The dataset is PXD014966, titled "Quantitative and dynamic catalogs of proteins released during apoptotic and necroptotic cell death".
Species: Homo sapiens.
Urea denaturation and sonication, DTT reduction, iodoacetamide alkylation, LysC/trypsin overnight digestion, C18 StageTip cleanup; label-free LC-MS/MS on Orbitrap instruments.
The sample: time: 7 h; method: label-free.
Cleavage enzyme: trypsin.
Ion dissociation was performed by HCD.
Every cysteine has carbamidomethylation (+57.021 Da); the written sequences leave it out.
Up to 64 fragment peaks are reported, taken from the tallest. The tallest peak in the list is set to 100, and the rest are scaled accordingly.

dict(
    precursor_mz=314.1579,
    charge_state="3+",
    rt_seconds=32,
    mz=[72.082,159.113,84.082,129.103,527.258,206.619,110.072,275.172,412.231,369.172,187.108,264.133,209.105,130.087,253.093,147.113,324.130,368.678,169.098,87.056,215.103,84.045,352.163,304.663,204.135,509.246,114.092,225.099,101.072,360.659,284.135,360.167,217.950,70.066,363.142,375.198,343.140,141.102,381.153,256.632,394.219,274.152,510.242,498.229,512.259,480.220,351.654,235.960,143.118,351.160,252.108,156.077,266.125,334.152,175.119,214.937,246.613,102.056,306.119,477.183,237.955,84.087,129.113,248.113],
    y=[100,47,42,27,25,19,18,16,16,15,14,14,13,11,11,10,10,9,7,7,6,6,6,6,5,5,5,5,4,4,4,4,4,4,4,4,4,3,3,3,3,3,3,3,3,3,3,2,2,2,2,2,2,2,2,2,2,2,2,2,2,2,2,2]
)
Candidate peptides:
1. SVQNHNNK | almost certain, 98%
Mods: none | Elemental formula: C37H61N15O14 | Monoisotopic mass: 939.4522 Da | Cleavages seen: 4 of 7 | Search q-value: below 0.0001 | Measured neutral mass: 939.452 Da
Fragment assignments: y1 at 147.11, y3 at 375.20, y4 at 512.26, y4++ at 256.63, b2 at 187.11, y1-H2O at 129.10, y1-NH3 at 130.09, y6-NH3++ at 369.17, b2-H2O at 169.10, a2 at 159.11, internal-NH at 252.11, imm V at 72.08, imm Q-NH3 at 84.05, imm K-NH3 at 84.08, imm N at 87.06, imm Q at 101.07, imm H at 110.07